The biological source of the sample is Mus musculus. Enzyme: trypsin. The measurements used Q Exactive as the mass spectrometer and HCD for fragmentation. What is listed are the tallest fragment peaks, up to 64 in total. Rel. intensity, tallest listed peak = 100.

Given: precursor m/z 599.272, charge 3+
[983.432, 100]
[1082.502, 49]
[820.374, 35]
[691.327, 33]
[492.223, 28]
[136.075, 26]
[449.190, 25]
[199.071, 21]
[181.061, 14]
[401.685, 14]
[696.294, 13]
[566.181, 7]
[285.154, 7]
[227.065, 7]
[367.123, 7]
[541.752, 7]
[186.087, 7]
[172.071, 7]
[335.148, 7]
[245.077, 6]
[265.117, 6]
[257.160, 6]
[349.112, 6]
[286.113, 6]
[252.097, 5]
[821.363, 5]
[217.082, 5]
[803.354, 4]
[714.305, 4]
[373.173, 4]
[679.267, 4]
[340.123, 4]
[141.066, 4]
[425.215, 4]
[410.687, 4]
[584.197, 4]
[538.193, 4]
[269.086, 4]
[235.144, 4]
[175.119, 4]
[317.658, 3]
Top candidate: EDANGNIVYEK(gg)NC(cam)R, probability 99%
PTMs: a diglycine remnant of ubiquitin on K11 and carbamidomethylation on C13 | Molecular formula: C72H114N24O28S | Theoretical neutral mass: 1794.7955 Da | Bonds covered: 8 of 13 | Source protein: Transmembrane glycoprotein NMB (Gpnmb, Q99P91) | Observed mass: 1794.794 Da | Stretches of unproven order: E1-D2, A3-I7
Fragment annotation: 983.432 y6, 1082.502 y7, 820.374 y5, 691.327 y4, 492.223 y6^2, 136.075 Y immonium, 449.190 y3, 401.685 y5-H2O^2, 696.294 b7-H2O, 285.154 int(GNI), 227.065 b2-H2O, 541.752 y7^2, 186.087 int(AN), 172.071 int(NG), 335.148 y2, 245.077 b2, 286.113 int(NGN), 217.082 a2, 803.354 y5-NH3, 714.305 b7, 410.687 y5^2, 584.197 b6-NH3, 175.119 y1